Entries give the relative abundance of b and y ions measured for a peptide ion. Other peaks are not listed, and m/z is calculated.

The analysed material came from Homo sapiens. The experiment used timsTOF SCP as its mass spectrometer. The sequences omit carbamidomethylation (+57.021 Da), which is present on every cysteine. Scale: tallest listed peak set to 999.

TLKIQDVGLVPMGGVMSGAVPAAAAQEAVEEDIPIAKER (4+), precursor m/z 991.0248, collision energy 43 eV
357.219 | 999 [y6(2+)]
503.294 | 677 [y4]
584.377 | 516 [b5]
600.317 | 398 [y10(2+)]
699.404 | 322 [b6]
705.395 | 333 [b14(2+)]
713.430 | 516 [y6]
798.472 | 505 [b7]
813.920 | 451 [y14(2+)]
826.515 | 97 [y7]
855.493 | 322 [b8]
941.541 | 226 [y8]
1004.521 | 601 [y19(2+)]
1067.646 | 150 [b10]
1118.084 | 483 [y22(2+)]

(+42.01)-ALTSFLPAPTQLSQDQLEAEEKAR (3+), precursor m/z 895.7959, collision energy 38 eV
227.139 | 787 [b2]
246.156 | 418 [y2]
328.187 | 702 [b3]
374.251 | 230 [y3]
415.219 | 841 [b4]
503.294 | 266 [y4]
562.287 | 999 [b5]
632.336 | 54 [y5]
675.371 | 587 [b6]
702.342 | 309 [y12(2+)]
703.373 | 303 [y6]
758.884 | 297 [y13(2+)]
772.424 | 206 [b7]
822.913 | 254 [y14(2+)]
832.416 | 369 [y7]
921.963 | 170 [y16(2+)]
945.500 | 291 [y8]
957.482 | 309 [y17(2+)]
1006.008 | 787 [y18(2+)]
1062.550 | 593 [y19(2+)]
1073.559 | 115 [y9]
1136.084 | 73 [y20(2+)]
1179.600 | 248 [y21(2+)]
1230.124 | 224 [y22(2+)]

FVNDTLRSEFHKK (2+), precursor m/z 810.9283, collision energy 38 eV
275.208 | 999 [y2]
361.187 | 999 [b3]
412.267 | 964 [y3]
559.335 | 894 [y4]
846.447 | 579 [b7]
933.479 | 596 [b8]
1044.595 | 648 [y8]

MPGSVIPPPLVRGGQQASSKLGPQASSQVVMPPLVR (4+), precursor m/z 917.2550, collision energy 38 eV
286.122 | 826 [b3]
373.154 | 520 [b4]
472.222 | 198 [b5]
484.324 | 83 [y4]
581.377 | 999 [y5]
585.307 | 586 [b6]
712.417 | 429 [y6]
754.916 | 545 [y14(2+)]
811.486 | 198 [y7]
910.554 | 239 [y8]
1212.677 | 281 [y11]

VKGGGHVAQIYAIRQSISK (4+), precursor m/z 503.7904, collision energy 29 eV
234.145 | 560 [y2]
353.703 | 554 [b8(2+)]
416.256 | 453 [y7(2+)]
434.261 | 474 [y4]
474.275 | 338 [b10(2+)]
533.306 | 575 [y9(2+)]
536.294 | 999 [b6]
562.320 | 309 [y5]
589.848 | 812 [y10(2+)]
635.362 | 359 [b7]
653.878 | 345 [y11(2+)]
689.396 | 554 [y12(2+)]
706.399 | 597 [b8]
718.421 | 467 [y6]
738.930 | 395 [y13(2+)]
831.505 | 367 [y7]
833.463 | 323 [b16(2+)]
834.458 | 280 [b9]
892.992 | 309 [y17(2+)]
902.542 | 762 [y8]
1065.605 | 273 [y9]
1178.689 | 374 [y10]

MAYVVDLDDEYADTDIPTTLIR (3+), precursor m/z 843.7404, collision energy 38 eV
203.085 | 221 [b2]
350.721 | 290 [y6(2+)]
366.148 | 941 [b3]
401.287 | 436 [y3]
407.263 | 610 [y7(2+)]
465.217 | 430 [b4]
502.335 | 139 [y4]
564.285 | 261 [b5]
572.814 | 401 [y10(2+)]
603.382 | 360 [y5]
679.312 | 662 [b6]
700.435 | 999 [y6]
792.396 | 320 [b7]
813.519 | 244 [y7]
907.423 | 261 [b8]
928.546 | 418 [y8]
1022.450 | 197 [b9]
1029.594 | 331 [y9]
1144.621 | 128 [y10]

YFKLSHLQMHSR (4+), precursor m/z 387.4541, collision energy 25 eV
262.151 | 438 [y2]
320.179 | 428 [b5(2+)]
399.210 | 285 [y3]
454.730 | 683 [y7(2+)]
498.246 | 683 [y8(2+)]
530.250 | 418 [y4]
554.788 | 999 [y9(2+)]
639.350 | 102 [b5]
658.309 | 632 [y5]
771.393 | 387 [y6]
908.452 | 367 [y7]
1108.568 | 449 [y9]

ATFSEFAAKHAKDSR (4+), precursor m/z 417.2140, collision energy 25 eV
262.151 | 999 [y2]
357.188 | 698 [y6(2+)]
421.236 | 494 [y7(2+)]
456.754 | 859 [y8(2+)]
492.273 | 559 [y9(2+)]
565.807 | 859 [y10(2+)]
576.310 | 333 [y5]
581.288 | 537 [b11(2+)]
630.328 | 666 [y11(2+)]
673.844 | 967 [y12(2+)]
713.369 | 612 [y6]
841.464 | 376 [y7]

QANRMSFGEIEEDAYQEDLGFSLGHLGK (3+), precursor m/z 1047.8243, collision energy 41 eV
454.277 | 612 [y4]
470.247 | 687 [b4]
511.230 | 587 [b9(2+)]
567.772 | 774 [b10(2+)]
624.383 | 961 [y6]
688.320 | 999 [b6]
711.415 | 287 [y7]
789.846 | 699 [b14(2+)]
835.388 | 175 [b7]
915.505 | 125 [y9]
939.947 | 587 [y17(2+)]
1004.468 | 262 [y18(2+)]
1028.589 | 250 [y10]
1134.536 | 287 [b10]
1142.495 | 437 [b20(2+)]
1143.616 | 112 [y11]
1414.663 | 961 [y25(2+)]

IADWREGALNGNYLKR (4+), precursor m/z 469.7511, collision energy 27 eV
290.184 | 999 [y4(2+)]
300.155 | 518 [b3]
375.716 | 777 [y6(2+)]
416.298 | 826 [y3]
489.280 | 789 [y8(2+)]
579.361 | 592 [y4]
592.296 | 765 [b11(2+)]
693.404 | 271 [y5]
750.426 | 715 [y6]
787.392 | 555 [b14(2+)]